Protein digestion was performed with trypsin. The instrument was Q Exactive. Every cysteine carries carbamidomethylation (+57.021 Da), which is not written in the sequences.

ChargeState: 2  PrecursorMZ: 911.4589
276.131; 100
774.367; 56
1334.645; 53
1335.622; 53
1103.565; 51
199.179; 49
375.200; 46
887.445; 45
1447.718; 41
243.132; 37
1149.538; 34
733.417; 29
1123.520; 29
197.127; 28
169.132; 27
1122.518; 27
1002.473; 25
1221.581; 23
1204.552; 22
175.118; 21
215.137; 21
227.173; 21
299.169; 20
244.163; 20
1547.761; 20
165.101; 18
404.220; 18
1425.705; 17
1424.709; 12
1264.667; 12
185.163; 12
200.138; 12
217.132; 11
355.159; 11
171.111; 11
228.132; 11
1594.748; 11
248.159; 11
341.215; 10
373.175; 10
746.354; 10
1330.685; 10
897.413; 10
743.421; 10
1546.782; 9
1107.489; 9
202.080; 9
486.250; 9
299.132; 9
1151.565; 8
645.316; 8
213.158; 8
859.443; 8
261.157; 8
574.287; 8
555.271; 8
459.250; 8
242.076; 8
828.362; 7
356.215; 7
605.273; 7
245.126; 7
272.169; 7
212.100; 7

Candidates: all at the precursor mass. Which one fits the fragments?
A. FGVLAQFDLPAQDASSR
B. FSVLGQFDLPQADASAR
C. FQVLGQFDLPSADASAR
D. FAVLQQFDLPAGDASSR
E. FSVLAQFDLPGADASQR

C
Count the b and y ions that match: 2 for A, 2 for B, 11 for C, 1 for D and 1 for E.

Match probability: 99%
Identified fragments: {"y1 +R": 175.12, "y4 +ASA": 404.22, "y8": 774.37, "y9 +L": 887.45, "y10 +D": 1002.47, "y11 +F": 1149.54, "y13 +GQ": 1334.65, "y14 +L": 1447.72, "y15 +V": 1546.78, "b2 +FQ": 276.13, "b3 +V": 375.20, "internal LGQ": 299.17, "internal QVL": 341.22}